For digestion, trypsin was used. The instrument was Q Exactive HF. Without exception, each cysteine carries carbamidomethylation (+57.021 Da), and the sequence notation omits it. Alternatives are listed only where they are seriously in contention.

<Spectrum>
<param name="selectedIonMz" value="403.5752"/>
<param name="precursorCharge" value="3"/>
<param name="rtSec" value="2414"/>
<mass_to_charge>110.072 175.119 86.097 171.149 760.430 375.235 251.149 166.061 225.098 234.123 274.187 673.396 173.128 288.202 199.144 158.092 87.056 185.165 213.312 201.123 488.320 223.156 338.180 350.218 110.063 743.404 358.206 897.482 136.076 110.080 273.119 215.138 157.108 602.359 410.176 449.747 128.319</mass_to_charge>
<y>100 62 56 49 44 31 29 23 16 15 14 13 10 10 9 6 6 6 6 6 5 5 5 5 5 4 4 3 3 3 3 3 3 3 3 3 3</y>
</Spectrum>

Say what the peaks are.
175.12 y1 +R, 274.19 y2 +V, 375.24 y3 +T, 488.32 y4 +I, 602.36 y5 +N, 673.40 y6 +A, 760.43 y7 +S, 897.48 y8 +H, 199.14 b2 +VV, 157.11 y1-H2O, 158.09 y1-NH3, 358.21 y3-NH3, 743.40 y7-NH3, 171.15 a2, 173.13 int(TV-CO), 201.12 int(TV), 215.14 int(IT), 223.16 int(IH-CO), 225.10 int(HS), 251.15 int(IH), 273.12 int(SAN), 338.18 int(IHS), 350.22 int(VIH), 410.18 int(HSAN), 86.10 imm(L/I), 87.06 imm(N), 110.07 imm(H)

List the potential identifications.
VVIHSANITVR [0.99]

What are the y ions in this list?
y1, y2, y3, y4, y5, y6, y7 and y8.

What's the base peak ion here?
Peak at m/z 110.072, assigned imm(H): the immonium ion of histidine.